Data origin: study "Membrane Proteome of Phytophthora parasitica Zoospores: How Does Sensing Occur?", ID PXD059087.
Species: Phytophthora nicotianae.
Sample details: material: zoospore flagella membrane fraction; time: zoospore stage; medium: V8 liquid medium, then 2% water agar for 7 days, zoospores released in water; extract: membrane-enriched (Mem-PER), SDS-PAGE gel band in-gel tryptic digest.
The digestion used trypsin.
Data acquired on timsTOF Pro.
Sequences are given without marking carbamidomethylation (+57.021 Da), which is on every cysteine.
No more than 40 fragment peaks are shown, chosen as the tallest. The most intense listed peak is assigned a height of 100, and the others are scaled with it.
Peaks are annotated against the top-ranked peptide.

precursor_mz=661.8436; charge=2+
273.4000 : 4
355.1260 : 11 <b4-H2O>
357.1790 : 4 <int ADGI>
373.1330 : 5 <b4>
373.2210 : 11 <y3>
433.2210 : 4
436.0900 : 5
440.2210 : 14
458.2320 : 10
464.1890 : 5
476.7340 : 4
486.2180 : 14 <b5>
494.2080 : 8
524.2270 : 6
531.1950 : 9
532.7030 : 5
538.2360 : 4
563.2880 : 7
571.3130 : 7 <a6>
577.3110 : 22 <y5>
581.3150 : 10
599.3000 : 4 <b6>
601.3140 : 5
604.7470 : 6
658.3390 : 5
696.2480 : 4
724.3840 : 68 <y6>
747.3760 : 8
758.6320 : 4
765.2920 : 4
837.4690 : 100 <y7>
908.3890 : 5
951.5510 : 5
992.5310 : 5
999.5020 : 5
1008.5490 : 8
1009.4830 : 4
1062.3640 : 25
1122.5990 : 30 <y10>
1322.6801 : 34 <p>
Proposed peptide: EADGILFGFPTR 0.99
Mods: none
Precursor error: +4.5 ppm
Explained intensity: 62%
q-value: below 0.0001
Observed mass: 1321.673 Da